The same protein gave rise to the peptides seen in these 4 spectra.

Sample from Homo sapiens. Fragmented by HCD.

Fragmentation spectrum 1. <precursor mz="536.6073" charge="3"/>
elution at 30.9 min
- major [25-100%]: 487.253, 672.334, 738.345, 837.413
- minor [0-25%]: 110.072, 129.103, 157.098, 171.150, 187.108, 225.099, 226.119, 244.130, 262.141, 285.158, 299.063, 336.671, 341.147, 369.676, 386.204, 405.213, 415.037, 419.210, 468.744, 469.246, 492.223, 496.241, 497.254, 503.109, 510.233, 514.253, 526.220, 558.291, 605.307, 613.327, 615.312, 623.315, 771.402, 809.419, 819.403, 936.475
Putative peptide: SHPSTIDVVGGAPQDK, confident
Fragment assignments:
110.072 imm H
129.103 y_1-H2O
157.098 VG internal
225.099 b_2
226.119 PQ internal
244.130 y_4^2
262.141 y_2
285.158 VGGA internal
336.671 y_7^2
341.147 PQD internal
369.676 b_7^2
386.204 y_8^2
419.210 b_8^2
468.744 b_9^2
469.246 y_4-H2O
487.253 y_4
492.223 b_5-H2O
497.254 b_10^2
510.233 b_5
514.253 PSTID internal
558.291 y_5
605.307 b_6-H2O
615.312 y_6
623.315 b_6
672.334 y_7
738.345 b_7
771.402 y_8
809.419 a_8
819.403 b_8-H2O
837.413 b_8
936.475 b_9

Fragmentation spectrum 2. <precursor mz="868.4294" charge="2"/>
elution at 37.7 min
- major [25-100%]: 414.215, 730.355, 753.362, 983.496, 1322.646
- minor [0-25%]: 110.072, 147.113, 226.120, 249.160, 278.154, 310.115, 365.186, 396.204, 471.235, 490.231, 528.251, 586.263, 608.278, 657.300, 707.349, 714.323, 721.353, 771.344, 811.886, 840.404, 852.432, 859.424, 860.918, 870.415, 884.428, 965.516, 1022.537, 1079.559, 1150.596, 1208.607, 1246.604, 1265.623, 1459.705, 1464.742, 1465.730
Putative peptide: IYHGDAGGIVPQYSMK, confident
Fragment assignments:
110.072 imm H
147.113 y_1
226.120 PQ internal
249.160 a_2
278.154 y_2
310.115 HGD internal
365.186 y_3
396.204 b_3-H2O
414.215 b_3
471.235 b_4
528.251 y_4
586.263 b_5
657.300 b_6
714.323 b_7
730.355 y_14^2
753.362 y_6
771.344 b_8
811.886 y_15^2
852.432 y_7
859.424 precursor-H2O^2
884.428 b_9
965.516 y_8
983.496 b_10
1022.537 y_9
1079.559 y_10
1150.596 y_11
1208.607 b_12
1265.623 y_12
1322.646 y_13
1459.705 y_14

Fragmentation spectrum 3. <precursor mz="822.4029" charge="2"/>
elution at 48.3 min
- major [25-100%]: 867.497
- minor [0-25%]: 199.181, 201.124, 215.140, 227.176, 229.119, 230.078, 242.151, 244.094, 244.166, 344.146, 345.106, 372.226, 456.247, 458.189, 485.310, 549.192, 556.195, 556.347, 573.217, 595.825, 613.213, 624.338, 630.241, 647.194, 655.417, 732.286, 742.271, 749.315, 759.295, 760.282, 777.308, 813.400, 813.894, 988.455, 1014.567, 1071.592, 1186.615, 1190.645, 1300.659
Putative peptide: DLDNDGFPDVAIGAPK, confident
Fragment assignments:
201.124 a_2
229.119 b_2
230.078 DN internal
242.151 AIG internal
244.166 y_2
344.146 b_3
345.106 DND internal
372.226 y_4
458.189 b_4
485.310 y_5
556.195 b_5-NH3
556.347 y_6
573.217 b_5
613.213 b_6-NH3
630.241 b_6
655.417 y_7
749.315 a_7
759.295 b_7-H2O
760.282 b_7-NH3
777.308 b_7
813.400 precursor-H2O^2
813.894 precursor-NH3^2
867.497 y_9
1014.567 y_10
1071.592 y_11
1186.615 y_12
1300.659 y_13

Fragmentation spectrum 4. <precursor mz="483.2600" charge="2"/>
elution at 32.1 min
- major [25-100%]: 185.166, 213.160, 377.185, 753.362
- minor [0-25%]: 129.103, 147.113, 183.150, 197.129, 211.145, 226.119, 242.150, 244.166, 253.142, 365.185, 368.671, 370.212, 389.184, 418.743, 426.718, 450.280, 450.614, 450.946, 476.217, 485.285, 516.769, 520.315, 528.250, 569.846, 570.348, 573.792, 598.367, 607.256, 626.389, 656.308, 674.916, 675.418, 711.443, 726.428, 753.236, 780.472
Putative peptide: IVPQYSMK, confident
Fragment assignments:
129.103 y_1-H2O
147.113 y_1
185.166 a_2
197.129 VP internal
213.160 b_2
226.119 PQ internal
365.185 y_3
368.671 y_6-NH3^2
377.185 y_6^2
389.184 PQY internal
426.718 y_7^2
476.217 PQYS internal
528.250 y_4
607.256 PQYSM internal
656.308 y_5
753.362 y_6

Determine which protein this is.
Integrin alpha-9 (ITGA9, Q13797).

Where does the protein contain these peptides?
SHPSTIDVVGGAPQDK (257-272), DLDNDGFPDVAIGAPK (373-388), IYHGDAGGIVPQYSMK (398-413), IVPQYSMK (406-413).

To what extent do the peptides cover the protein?
48 of the 1035 residues, or 5%.